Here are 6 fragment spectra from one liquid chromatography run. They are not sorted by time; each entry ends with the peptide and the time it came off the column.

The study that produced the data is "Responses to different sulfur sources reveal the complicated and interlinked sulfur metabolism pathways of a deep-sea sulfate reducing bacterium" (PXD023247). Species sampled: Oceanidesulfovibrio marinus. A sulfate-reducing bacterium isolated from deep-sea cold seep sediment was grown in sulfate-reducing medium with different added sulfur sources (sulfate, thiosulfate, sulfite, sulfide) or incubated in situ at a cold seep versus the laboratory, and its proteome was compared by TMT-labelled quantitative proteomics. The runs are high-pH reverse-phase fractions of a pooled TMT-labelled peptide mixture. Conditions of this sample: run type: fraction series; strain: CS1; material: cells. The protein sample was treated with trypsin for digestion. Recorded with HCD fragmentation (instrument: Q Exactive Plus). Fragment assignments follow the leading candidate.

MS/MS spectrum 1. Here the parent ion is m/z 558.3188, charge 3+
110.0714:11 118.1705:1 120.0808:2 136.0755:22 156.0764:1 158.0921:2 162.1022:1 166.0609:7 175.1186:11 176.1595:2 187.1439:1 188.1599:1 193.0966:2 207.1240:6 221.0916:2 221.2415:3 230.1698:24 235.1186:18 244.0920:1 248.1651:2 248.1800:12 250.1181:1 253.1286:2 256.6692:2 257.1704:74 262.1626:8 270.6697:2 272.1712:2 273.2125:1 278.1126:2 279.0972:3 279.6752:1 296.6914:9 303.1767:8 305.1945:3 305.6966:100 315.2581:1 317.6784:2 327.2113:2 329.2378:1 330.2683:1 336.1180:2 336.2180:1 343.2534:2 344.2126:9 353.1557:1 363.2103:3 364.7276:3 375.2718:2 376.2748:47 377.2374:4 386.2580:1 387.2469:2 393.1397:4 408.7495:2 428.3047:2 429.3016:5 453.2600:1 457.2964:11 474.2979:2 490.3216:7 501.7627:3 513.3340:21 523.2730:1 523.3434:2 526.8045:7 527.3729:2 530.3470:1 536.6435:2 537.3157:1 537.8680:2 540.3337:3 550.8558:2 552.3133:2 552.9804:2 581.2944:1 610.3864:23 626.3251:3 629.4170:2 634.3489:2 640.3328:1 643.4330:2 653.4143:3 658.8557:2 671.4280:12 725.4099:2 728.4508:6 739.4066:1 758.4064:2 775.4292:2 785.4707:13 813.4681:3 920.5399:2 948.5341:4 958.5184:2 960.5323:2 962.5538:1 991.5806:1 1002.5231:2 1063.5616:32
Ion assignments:
y1 376.27
y2 513.33
y2++ 257.17
y3 610.39
y3++ 305.70
y4 725.41
y4++ 363.21
y7 1002.52
y7++ 501.76
b1 344.21
b2 457.30
b4 671.43
b5 728.45
b6 785.47
b7 948.53
b8 1063.56
b3-H2O 540.33
b4-H2O 653.41
b10-H2O++ 640.33
a2 429.30
a3 530.35
a4 643.43
a7 920.54
p-H2O+++ 552.31
GY-CO internal 193.10
PH-CO internal 207.12
GY internal 221.09
PH internal 235.12
GGY internal 278.11
YD internal 279.10
GYD internal 336.12
GGYD internal 393.14
Imm-H 110.07
Imm-Y 136.08
intact tag 230.17
Call: [TMT6plex]-NITIGGYDPHK[TMT6plex] - 99%
Eluted at 28.7 min

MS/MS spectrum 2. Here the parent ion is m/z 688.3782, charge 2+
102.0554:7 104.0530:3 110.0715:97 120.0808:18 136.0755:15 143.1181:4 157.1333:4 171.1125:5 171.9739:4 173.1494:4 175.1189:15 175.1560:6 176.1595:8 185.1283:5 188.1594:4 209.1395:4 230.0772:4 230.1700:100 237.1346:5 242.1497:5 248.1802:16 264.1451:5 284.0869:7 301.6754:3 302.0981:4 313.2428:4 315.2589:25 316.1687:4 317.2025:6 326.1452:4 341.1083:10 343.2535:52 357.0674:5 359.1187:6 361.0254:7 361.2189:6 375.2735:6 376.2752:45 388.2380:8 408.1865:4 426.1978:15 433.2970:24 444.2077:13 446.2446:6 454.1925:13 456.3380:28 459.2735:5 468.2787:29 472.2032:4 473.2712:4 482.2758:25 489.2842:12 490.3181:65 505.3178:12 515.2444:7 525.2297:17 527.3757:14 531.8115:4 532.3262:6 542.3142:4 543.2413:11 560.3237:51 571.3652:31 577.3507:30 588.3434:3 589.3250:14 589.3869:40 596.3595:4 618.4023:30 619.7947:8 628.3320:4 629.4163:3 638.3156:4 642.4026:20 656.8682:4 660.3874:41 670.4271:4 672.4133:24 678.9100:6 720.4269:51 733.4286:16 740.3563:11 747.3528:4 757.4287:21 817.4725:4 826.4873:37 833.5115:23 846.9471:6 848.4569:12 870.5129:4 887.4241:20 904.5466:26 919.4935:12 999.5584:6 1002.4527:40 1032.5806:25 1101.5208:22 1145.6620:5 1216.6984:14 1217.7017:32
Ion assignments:
y1 376.28
y2 433.30
y3 490.32
y4 589.39
y5 720.43
y6 833.51
y7 904.55
b3 302.10
b4 359.12
b5 472.20
b6 543.24
b3-H2O 284.09
b4-H2O 341.11
b5-H2O 454.19
b6-H2O 525.23
b7-H2O 638.32
a1 102.06
a5 444.21
a6 515.24
GDG internal 230.08
GIA internal 242.15
AIM internal 316.17
Imm-M 104.05
intact tag 230.17
Call: EGDGIAIMVGGK[TMT6plex] - 99%
Eluted at 39.5 min

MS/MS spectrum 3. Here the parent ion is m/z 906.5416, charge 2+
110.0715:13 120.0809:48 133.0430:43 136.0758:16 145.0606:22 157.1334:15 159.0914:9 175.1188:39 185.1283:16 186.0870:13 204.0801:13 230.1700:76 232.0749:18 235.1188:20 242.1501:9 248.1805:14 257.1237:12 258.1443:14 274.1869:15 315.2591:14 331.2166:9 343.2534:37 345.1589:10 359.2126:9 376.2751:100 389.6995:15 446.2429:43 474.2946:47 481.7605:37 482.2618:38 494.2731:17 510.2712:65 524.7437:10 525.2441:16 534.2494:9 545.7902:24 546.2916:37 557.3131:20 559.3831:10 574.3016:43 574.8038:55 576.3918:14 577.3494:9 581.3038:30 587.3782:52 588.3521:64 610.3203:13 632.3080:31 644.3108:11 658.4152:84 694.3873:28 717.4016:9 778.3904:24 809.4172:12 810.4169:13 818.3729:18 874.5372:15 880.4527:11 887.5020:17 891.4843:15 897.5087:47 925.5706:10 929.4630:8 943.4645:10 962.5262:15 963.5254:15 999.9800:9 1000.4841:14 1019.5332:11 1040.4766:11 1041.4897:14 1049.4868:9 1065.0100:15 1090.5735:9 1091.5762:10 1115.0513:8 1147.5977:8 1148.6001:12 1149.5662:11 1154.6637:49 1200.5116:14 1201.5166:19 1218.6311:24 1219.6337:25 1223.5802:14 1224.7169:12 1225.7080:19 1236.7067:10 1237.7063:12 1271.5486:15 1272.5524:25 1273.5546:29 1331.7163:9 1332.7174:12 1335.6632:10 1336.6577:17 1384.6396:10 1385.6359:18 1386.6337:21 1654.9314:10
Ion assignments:
y1 376.28
y3 588.35
y4 717.40
y6 887.50
y9 1154.66
y10 1225.71
b1 343.25
b2 474.29
b3 587.38
b4 658.42
b7 925.57
b10 1224.72
a1 315.26
a3 559.38
intact tag 230.17
Call: [TMT6plex]-LMIAPGIGLEPDK[TMT6plex] - 99%
Eluted at 52.8 min

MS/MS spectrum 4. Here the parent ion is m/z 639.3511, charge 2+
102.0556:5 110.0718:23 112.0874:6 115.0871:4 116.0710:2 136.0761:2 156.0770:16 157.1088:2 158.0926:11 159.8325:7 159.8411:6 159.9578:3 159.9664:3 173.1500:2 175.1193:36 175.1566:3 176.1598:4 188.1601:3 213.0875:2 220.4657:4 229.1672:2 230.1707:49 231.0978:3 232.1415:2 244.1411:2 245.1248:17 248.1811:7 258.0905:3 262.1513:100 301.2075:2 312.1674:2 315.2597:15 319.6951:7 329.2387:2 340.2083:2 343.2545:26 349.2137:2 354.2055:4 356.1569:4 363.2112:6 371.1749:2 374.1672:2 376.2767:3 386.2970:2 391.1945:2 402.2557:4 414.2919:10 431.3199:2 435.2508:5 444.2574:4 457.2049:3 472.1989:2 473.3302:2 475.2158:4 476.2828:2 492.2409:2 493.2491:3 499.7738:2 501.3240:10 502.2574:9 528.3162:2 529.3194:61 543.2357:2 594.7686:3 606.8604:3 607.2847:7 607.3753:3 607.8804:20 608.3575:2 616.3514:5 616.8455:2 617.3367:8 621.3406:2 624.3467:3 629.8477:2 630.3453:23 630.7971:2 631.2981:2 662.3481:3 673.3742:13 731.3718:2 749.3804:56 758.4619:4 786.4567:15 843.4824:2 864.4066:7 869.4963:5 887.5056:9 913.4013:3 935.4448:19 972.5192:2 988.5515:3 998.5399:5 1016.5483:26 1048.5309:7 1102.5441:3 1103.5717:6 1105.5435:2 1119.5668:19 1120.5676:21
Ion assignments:
y1 175.12
y2 262.15
y3 391.19
y4 492.24
y6 662.35
y7 749.38
y8 864.41
y9 935.44
b1 343.25
b2 414.29
b3 529.32
b4 616.35
b5 673.37
b6 786.46
b7 887.51
b8 1016.55
b9 1103.57
y1-H2O 157.11
y1-NH3 158.09
y2-H2O 244.14
y2-NH3 245.12
y3-NH3 374.17
y4-NH3 475.22
y7-H2O 731.37
b7-H2O 869.50
b8-H2O 998.54
a1 315.26
a2 386.30
a3 501.32
a6 758.46
a8 988.55
p-H2O++ 630.35
TE-H2O internal 213.09
TE internal 231.10
Imm-E 102.06
Imm-R-NH3 112.09
intact tag 230.17
Call: [TMT6plex]-LADSGLTESR - 99%
Eluted at 21.9 min

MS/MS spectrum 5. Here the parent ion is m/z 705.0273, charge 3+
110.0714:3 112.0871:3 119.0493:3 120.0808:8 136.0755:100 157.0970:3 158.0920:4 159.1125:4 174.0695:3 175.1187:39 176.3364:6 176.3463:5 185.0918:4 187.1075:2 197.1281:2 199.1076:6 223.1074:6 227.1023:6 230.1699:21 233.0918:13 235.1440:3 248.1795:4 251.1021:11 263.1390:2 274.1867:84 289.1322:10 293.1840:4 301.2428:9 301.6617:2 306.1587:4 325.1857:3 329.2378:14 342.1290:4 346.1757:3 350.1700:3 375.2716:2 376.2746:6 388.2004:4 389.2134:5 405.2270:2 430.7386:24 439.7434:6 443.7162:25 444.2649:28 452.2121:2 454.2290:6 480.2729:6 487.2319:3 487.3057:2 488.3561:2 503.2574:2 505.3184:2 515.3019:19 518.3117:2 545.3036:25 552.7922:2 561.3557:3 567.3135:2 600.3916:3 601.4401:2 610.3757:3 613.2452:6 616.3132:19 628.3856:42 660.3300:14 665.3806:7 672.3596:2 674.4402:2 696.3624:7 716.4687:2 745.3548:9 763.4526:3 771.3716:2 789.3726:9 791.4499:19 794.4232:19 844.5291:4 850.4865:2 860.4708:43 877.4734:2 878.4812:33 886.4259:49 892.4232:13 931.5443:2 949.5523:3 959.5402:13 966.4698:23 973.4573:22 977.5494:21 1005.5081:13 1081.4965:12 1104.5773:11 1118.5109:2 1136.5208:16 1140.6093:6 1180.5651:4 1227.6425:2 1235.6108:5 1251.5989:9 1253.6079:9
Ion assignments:
y1 175.12
y2 274.19
y3 389.21
y5 545.30
y6 660.33
y7 789.37
y8 886.43
y8++ 443.72
y9 973.46
y9++ 487.23
y10 1136.52
b1 329.24
b3 515.30
b4 628.39
b5 791.45
b6 878.48
b7 977.55
b8 1140.61
b9 1227.64
y1-NH3 158.09
y10-H2O 1118.51
b4-H2O 610.38
b6-H2O 860.47
b7-H2O 959.54
a1 301.24
a3 487.31
a4 600.39
a5 763.45
a6 850.49
a7 949.55
GV internal 157.10
SV-CO internal 159.11
SP internal 185.09
SV internal 187.11
PE-CO internal 199.11
YS-CO internal 223.11
PE internal 227.10
YS-H2O internal 233.09
VY-CO internal 235.14
YS internal 251.10
VY internal 263.14
PEN[Deamidated] internal 342.13
YSV internal 350.17
PEN[Deamidated]GVD internal 613.25
Imm-R-NH3 112.09
Imm-Y 136.08
intact tag 230.17
Call: [TMT6plex]-VGELYSVYSPEN[Deamidated]GVDVR - 99%
Eluted at 42.7 min

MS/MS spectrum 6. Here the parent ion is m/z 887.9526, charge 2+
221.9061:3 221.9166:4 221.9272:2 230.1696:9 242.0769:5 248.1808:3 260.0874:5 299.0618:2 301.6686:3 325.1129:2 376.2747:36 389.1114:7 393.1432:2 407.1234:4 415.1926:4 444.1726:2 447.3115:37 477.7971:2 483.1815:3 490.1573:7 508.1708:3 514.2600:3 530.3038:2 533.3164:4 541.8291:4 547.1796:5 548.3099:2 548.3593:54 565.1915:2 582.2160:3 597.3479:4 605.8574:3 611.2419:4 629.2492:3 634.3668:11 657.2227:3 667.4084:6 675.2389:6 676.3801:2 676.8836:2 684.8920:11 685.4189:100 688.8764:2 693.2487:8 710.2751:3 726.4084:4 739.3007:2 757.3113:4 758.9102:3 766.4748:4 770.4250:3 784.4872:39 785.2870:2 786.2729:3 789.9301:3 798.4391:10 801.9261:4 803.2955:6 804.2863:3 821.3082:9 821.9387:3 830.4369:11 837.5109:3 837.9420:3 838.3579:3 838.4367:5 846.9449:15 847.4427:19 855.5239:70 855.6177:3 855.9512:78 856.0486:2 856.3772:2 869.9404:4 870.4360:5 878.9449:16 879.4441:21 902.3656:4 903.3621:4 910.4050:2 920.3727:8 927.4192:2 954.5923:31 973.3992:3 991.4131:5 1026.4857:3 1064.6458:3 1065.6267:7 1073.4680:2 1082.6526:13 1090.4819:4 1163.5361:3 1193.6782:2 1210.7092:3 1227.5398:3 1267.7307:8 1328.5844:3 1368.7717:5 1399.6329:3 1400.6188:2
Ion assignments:
y1 376.27
y2 447.31
y3 548.36
y4 685.42
y5 784.49
y6 855.52
y7 954.59
y7++ 477.80
y8 1082.65
y8++ 541.83
y9 1210.71
y9++ 605.86
y10 1267.73
y10++ 634.37
y11 1368.77
y11++ 684.89
y13++ 801.93
y14++ 830.44
b3 260.09
b4 407.12
b5 508.17
b6 565.19
b7 693.25
b8 821.31
b9 920.37
b10 991.41
b11 1090.48
b12 1227.54
b13 1328.58
b14 1399.63
y4-H2O 667.41
y5-H2O 766.47
y6-H2O 837.51
y8-H2O 1064.65
y8-NH3 1065.63
y8-NH3++ 533.32
y9-NH3 1193.68
y9-NH3++ 597.35
y11-NH3++ 676.38
y14-CH4SO++ 798.44
b3-H2O 242.08
b4-H2O 389.11
b5-CH4SO 444.17
b5-H2O 490.16
b6-H2O 547.18
b7-CH4SO 629.25
b7-H2O 675.24
b8-CH4SO 757.31
b8-H2O 803.30
b8-NH3 804.29
b9-CH4SO 856.38
b9-H2O 902.37
b10-CH4SO 927.42
b10-H2O 973.40
b11-CH4SO 1026.49
b12-CH4SO 1163.54
p-CH4SO++ 855.95
p-H2O++ 878.94
p-NH3++ 879.44
GSM[Oxidation]T internal 393.14
TGQQ internal 415.19
intact tag 230.17
y11-NH3++ isotope 676.88
b9-H2O isotope 903.36
Call: DGSM[Oxidation]TGQQVAVHTAK[TMT6plex] - 99%
Eluted at 11.7 min